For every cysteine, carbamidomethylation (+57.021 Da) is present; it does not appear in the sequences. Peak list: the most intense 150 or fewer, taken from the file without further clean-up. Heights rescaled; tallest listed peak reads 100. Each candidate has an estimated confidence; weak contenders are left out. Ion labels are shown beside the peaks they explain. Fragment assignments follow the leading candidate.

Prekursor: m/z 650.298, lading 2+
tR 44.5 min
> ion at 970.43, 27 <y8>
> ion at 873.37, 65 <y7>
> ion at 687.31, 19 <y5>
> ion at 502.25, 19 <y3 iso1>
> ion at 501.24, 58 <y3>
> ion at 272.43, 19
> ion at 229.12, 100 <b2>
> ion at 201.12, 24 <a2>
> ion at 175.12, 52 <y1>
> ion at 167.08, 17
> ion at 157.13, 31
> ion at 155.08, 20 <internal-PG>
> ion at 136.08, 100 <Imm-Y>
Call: IDTPGEADYYR (0.99)
Mods: none
Formula: C57H82N14O21
Theoretical neutral mass: 1298.5779 Da
Intensity explained: 88%
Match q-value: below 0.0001
Neutral mass: 1298.581 Da

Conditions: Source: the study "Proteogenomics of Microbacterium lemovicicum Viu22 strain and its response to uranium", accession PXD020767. In terms of species, the sample is from Microbacterium sp. LEw-1055. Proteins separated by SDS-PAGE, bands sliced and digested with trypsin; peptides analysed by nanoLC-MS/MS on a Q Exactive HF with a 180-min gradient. Sample conditions: strain: Viu22. Proteins were proteolysed with trypsin. Acquisition instrument: Q Exactive HF.